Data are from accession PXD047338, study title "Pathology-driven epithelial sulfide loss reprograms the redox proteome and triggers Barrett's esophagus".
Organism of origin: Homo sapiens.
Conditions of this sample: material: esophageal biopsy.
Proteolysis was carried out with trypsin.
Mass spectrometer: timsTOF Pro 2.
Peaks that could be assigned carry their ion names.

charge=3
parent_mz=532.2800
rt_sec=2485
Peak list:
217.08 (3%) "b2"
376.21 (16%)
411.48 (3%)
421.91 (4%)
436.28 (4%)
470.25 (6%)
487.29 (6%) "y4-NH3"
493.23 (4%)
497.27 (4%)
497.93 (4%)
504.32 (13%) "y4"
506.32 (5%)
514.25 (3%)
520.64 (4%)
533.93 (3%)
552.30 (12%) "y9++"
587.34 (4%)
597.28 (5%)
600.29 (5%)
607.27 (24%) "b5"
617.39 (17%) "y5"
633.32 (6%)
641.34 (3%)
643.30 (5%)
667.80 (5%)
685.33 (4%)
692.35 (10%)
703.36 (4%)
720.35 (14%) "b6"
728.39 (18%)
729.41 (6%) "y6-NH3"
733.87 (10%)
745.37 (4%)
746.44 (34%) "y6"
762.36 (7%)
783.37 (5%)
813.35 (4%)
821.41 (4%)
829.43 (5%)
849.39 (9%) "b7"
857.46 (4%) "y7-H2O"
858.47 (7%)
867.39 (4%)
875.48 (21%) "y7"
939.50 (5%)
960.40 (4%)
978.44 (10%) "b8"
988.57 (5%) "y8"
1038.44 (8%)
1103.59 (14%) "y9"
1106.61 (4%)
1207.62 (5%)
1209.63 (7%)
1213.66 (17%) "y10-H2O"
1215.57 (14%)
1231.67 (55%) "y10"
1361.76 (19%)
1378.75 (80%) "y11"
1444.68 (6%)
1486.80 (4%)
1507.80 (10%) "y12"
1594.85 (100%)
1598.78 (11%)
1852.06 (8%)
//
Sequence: SEFKDIEEIKTQK
Certainty: very strong
Formula: C70H115N17O25
Calculated mass: 1593.8250 Da
Mass error: -4.3 ppm
Backbone bonds with an ion: 9 of 12
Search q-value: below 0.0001
Protein match: Gap junction beta-2 protein (GJB2, P29033)
Protein's organism: Homo sapiens
Measured neutral mass: 1593.818 Da
Residues the ladder does not order: K10-K13